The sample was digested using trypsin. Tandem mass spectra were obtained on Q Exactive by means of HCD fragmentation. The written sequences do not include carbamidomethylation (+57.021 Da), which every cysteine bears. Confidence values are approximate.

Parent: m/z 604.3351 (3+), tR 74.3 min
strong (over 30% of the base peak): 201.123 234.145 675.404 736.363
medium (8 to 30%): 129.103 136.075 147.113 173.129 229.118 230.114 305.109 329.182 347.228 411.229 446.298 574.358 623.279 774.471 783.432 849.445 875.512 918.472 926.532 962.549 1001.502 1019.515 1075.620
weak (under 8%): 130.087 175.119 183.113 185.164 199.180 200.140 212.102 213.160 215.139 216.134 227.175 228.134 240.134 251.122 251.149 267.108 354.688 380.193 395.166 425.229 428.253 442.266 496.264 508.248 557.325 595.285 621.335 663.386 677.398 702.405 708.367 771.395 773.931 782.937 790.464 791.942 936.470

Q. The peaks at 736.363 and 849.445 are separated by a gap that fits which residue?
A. Observed difference: 113.082. Matching residue: leucine or isoleucine (L/I). Residue mass: 113.084.

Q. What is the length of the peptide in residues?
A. 16 residues long.

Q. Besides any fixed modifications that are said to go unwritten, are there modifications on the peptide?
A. No, there is none to report.

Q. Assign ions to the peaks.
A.
| m/z | ion |
|---|---|
| 147.113 | y_1 +K |
| 234.145 | y_2 +S |
| 347.228 | y_3 +L |
| 446.298 | y_4 +V |
| 574.358 | y_5 +Q |
| 675.404 | y_6 +T |
| 774.471 | y_7 +V |
| 875.512 | y_8 +T |
| 962.549 | y_9 +S |
| 663.386 | y_12^2 +HIL |
| 791.942 | y_14^2 +QE |
| 229.118 | b_2 +DL |
| 623.279 | b_5 +QEH |
| 736.363 | b_6 +I |
| 849.445 | b_7 +L |
| 425.229 | b_7^2 |
| 936.470 | b_8 +S |
| 129.103 | y_1-18 |
| 130.087 | y_1-17 |
| 216.134 | y_2-18 |
| 215.139 | y_4-17^2 |
| 557.325 | y_5-17 |
| 782.937 | y_14-18^2 |
| 783.432 | y_14-17^2 |
| 918.472 | b_8-18 |
| 1019.515 | b_9-18 |
| 201.123 | a_2 |
| 329.182 | a_3 |
| 595.285 | a_5 |
| 708.367 | a_6 |
| 185.164 | VL-28 internal |
| 199.180 | IL-28 internal |
| 200.140 | QV-28 internal |
| 212.102 | TQ-18 internal |
| 213.160 | VL internal |
| 227.175 | IL internal |
| 228.134 | QV internal |
| 230.114 | TQ internal |
| 251.149 | HI internal |
| 267.108 | EH internal |
| 380.193 | EHI internal |
| 395.166 | QEH internal |
| 428.253 | VTQV internal |
| 442.266 | TQVL internal |
| 508.248 | LQEH internal |

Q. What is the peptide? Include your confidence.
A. DLQEHILSTVTQVLSK
Posterior probability: 0.99

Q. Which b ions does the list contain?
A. b2, b5, b6, b7 and b8.